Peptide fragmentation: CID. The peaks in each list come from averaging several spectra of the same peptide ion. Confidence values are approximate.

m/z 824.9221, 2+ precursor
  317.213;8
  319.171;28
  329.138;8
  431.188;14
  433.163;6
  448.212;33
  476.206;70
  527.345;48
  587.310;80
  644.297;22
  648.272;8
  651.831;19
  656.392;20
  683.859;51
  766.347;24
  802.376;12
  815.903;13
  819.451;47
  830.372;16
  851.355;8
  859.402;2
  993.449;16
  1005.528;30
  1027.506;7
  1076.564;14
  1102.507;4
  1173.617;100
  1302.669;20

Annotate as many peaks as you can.
y3+	317.213
GFEP internal	431.188
a5+	448.212
b5+	476.206
y5+	527.345
y10++	587.310
b7+	644.297
y11++	651.831
y6+	656.392
a8+	802.376
precursor-H2O++	815.903
y7+	819.451
b8+	830.372
y8+	1005.528
y9+	1076.564
y10+	1173.617
y11+	1302.669

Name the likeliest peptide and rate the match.
AAGFEPAWYEPLAVK, firm

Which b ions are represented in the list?
b5, b7 and b8.

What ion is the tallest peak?
You are looking at y10+ at m/z 1173.617, which corresponds to the last 10 residues (PAWYEPLAVK), charge 1+.

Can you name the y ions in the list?
y3, y5, y6, y7, y8, y9, y10 and y11.

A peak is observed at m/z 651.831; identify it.
At m/z 651.831 the ion is y11++, which denotes the last 11 residues (EPAWYEPLAVK), charge 2+.